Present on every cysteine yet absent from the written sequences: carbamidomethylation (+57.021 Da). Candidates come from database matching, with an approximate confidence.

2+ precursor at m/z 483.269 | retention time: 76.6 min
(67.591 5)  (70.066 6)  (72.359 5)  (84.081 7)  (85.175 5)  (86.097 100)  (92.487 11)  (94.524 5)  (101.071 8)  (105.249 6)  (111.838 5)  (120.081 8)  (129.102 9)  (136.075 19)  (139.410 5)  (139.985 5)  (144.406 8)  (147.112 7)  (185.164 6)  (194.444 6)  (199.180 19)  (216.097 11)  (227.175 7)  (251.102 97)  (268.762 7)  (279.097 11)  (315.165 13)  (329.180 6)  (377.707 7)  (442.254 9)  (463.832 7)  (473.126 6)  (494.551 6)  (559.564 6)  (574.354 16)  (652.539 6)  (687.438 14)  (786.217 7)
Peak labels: 147.112 y1, 574.354 y5, 687.438 y6, 279.097 b2, 129.102 y1-H2O, 251.102 a2, 216.097 int(SQ), 315.165 int(SQV), 329.180 int(ISQ), 84.081 K-NH3 immonium, 86.097 L/I immonium, 101.071 Q immonium, 136.075 Y immonium
Leading candidate: DYISQVIK [90%]
Intensity explained: 65%
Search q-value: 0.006
Source protein: Serine hydroxymethyltransferase (SHMT2, A0A671XUY7)
Location: 362-369
Organism: Sparus aurata
Observed mass: 964.523 Da

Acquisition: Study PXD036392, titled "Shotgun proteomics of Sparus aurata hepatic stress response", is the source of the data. The sample is from Sparus aurata. Experimental condition: material: liver; trial: net handling; time: 45 days. Digestion was done with trypsin. MS instrument: Q Exactive.